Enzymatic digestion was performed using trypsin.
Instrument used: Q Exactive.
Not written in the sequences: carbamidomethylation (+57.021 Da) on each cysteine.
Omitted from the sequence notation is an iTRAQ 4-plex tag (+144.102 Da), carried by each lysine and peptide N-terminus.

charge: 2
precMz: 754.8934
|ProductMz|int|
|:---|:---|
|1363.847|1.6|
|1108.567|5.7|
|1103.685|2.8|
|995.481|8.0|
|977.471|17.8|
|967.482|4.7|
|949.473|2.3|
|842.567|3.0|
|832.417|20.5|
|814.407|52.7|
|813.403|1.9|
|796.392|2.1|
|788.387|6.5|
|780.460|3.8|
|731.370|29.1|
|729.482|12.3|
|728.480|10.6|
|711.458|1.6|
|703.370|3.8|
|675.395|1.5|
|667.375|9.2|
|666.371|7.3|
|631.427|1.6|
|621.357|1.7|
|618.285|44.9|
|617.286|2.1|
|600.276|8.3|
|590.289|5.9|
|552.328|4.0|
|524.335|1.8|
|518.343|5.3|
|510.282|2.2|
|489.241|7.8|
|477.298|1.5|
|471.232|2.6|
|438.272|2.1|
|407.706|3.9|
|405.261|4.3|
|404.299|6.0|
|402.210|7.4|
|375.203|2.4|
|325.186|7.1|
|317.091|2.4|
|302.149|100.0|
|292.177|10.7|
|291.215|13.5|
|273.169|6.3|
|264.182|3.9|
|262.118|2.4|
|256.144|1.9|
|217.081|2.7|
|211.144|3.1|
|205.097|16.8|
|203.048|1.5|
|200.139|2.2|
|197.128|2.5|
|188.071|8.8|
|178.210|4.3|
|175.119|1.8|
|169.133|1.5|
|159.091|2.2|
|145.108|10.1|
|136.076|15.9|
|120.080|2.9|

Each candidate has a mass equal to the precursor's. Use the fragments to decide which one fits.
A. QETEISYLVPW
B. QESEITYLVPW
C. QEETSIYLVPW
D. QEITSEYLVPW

Answer B: QESEITYLVPW. Matched b and y ions stand at 7 for A, 10 for B, 7 for C and 8 for D.

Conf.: confident, 99%
Assigned peaks: y1 +W (205.10) | y2 +P (302.15) | b1 +Q (273.17) | b2 +E (402.21) | b3 +S (489.24) | b4 +E (618.29) | b5 +I (731.37) | b6 +T (832.42) | b7 +Y (995.48) | b8 +L (1108.57) | b3-H2O (471.23) | b4-H2O (600.28) | b6-H2O (814.41) | b7-H2O (977.47) | a4 (590.29) | a5 (703.37) | a7 (967.48) | int. VP-CO (169.13) | int. VP (197.13) | int. ES (217.08) | immonium Y (136.08) | immonium W (159.09) | cleaved tag (145.11)